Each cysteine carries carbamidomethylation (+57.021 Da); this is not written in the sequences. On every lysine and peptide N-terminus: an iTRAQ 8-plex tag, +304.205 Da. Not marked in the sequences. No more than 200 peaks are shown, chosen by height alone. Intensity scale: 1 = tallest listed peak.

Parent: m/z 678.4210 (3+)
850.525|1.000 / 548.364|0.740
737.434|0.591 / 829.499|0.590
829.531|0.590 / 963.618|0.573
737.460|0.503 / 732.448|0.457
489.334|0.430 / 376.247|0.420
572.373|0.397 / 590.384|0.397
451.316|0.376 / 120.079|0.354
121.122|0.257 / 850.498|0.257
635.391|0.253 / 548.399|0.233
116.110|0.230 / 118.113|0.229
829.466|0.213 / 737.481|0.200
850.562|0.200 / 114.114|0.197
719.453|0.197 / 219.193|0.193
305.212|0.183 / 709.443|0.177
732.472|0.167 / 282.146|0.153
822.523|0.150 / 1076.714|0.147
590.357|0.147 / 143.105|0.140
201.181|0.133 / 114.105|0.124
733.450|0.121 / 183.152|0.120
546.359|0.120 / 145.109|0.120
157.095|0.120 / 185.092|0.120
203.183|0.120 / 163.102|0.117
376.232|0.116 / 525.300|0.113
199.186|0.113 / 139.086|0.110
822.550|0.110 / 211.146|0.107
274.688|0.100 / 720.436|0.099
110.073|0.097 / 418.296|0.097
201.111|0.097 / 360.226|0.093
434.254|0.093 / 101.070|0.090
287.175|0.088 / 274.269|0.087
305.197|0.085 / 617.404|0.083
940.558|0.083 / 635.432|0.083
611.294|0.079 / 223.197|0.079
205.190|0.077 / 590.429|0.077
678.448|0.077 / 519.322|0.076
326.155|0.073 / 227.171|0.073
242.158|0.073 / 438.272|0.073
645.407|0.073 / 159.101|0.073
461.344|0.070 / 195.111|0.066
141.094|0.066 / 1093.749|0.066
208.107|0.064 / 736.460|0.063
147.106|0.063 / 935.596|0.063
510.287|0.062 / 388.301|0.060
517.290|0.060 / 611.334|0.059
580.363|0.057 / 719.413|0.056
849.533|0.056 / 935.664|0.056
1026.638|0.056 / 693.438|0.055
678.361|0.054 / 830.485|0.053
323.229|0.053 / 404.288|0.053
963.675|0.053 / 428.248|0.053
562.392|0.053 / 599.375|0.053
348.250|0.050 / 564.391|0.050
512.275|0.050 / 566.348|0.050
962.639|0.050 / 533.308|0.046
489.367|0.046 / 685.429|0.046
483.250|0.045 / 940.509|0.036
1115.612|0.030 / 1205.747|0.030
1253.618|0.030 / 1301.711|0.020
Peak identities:
m/z 451.316: y1
m/z 548.364: y2
m/z 274.688: y2(2+)
m/z 635.391: y3
m/z 732.448: y4
m/z 829.499: y5
m/z 376.247: b1
m/z 489.334: b2
m/z 590.384: b3
m/z 737.460: b4
m/z 850.525: b5
m/z 963.618: b6
m/z 1076.714: b7
m/z 617.404: y3-H2O
m/z 940.558: y6-NH3
m/z 572.373: b3-H2O
m/z 719.453: b4-H2O
m/z 348.250: a1
m/z 461.344: a2
m/z 562.392: a3
m/z 157.095: internal PS-CO
m/z 185.092: internal PS
m/z 195.111: internal PP
m/z 282.146: internal PPS
m/z 101.070: imm Q
m/z 305.212: cleaved tag
m/z 114.105: tag reporter
m/z 114.114: tag reporter
m/z 116.110: tag reporter
m/z 118.113: tag reporter
m/z 121.122: tag reporter
m/z 733.450: y4 iso1
Putative peptide: ALTFLLLQPPSPK 99%
Modifications: only the fixed ones
Elemental formula: C83[13C]14H161N21[15N]2O23
Calculated monoisotopic mass: 2032.2546 Da
Mass error: -6.6 ppm
Intensity explained: 50%
Backbone bonds with an ion: 12 of 12
From protein: WDR72-like alpha-solenoid domain-containing protein (WDR7, A0ABI7YG61)
Location: 1175-1187
Neutral mass: 2032.241 Da

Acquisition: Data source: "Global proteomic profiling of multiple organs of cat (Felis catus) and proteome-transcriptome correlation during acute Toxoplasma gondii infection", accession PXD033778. The sample under study is from Felis catus. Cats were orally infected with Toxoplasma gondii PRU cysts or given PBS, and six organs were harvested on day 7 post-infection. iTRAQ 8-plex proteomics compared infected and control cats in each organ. Peptides were produced with trypsin as the protease. What were the spectra measured on? TripleTOF 5600.